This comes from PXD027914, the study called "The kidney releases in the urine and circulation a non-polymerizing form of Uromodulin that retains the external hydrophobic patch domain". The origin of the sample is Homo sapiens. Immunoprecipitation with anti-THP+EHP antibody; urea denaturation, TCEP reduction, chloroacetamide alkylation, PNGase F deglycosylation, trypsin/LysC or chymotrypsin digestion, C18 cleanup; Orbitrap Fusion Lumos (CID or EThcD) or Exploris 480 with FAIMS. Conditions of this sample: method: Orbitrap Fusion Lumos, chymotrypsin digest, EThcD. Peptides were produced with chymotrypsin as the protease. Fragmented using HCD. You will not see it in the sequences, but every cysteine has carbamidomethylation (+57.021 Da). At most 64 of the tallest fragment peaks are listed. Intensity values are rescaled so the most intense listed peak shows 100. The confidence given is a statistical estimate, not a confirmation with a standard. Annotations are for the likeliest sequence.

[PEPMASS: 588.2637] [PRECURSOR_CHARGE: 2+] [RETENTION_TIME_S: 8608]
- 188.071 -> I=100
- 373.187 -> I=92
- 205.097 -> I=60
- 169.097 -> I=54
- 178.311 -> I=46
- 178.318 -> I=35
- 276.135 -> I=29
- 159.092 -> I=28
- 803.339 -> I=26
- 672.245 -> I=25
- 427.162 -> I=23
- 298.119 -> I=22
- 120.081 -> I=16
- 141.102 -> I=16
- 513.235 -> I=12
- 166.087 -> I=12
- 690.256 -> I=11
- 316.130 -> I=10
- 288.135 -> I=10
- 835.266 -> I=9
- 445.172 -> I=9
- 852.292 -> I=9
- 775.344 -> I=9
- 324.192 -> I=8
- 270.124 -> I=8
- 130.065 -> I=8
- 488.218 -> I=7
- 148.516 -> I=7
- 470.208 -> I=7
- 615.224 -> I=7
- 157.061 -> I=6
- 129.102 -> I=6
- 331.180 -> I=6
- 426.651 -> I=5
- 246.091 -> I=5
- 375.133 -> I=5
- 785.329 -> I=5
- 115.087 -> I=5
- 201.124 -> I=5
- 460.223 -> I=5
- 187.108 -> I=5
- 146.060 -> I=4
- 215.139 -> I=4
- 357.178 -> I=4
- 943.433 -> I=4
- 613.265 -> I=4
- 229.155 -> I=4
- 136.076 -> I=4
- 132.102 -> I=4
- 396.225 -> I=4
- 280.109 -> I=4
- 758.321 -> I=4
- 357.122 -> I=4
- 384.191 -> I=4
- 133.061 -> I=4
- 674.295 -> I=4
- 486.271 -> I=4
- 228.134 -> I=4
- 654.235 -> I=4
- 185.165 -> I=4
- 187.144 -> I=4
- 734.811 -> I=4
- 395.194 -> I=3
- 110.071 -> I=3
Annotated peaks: y1 205.10, y2 276.14, y3 373.19, y4 486.27, b2 316.13, b3 445.17, b6 690.26, b7 803.34, b2-H2O 298.12, b3-H2O 427.16, b5-H2O 615.22, b6-H2O 672.25, b7-H2O 785.33, a2 288.14, a7 775.34, internal PA-CO 141.10, internal PA 169.10, internal GGL 228.13, internal MGG 246.09, internal EMGG 375.13, W immonium 159.09
Suggested sequence: EWEMGGLPAW (0.99)
Mods: none
Formula: C55H74N12O15S
Calculated mass: 1174.5117 Da
Precursor mass error: +0.9 ppm
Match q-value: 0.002
From protein: Beta-galactosidase (GLB1, P16278)
Order not shown by the fragments: E1-W2, M4-G6